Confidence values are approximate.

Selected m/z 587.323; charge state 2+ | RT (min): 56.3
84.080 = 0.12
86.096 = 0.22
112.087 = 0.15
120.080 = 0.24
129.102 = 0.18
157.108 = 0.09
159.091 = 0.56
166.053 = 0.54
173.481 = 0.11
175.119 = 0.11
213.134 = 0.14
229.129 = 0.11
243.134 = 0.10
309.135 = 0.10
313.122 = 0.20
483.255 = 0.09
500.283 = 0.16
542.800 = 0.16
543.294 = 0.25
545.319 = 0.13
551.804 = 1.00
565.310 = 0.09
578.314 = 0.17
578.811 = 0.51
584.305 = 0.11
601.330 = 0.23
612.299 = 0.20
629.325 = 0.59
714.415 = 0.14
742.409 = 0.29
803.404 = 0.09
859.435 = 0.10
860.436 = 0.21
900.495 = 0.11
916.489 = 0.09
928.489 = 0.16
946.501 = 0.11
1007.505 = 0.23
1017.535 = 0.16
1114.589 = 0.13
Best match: RTLEEIWRA (confident)
Monoisotopic mass: 1172.6302 Da
Backbone bonds with an ion: 8 of 8
Source protein: Coiled-coil domain-containing protein 71L (CCDC71L, Q8N9Z2)
Position in protein: 175-183
Taxon: Homo sapiens
Observed mass: 1172.631 Da
Fragment ions: 86.096 (imm(L/I)), 112.087 (imm(R-NH3)), 159.091 (imm(W)), 229.129 (y2-NH3), 243.134 (internal-LE), 483.255 (b4-NH3), 500.283 (b4), 542.800 (b8++), 545.319 (y4), 578.314 (p-H2O++), 578.811 (p-NH3++), 601.330 (a5), 612.299 (b5-NH3), 629.325 (b5), 714.415 (a6), 742.409 (b6), 803.404 (y6), 900.495 (a7), 916.489 (y7), 928.489 (b7), 1017.535 (y8)

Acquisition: The sample is from Homo sapiens. Prep note: protease digestion skipped. Which instrument and fragmentation? Orbitrap Fusion and HCD.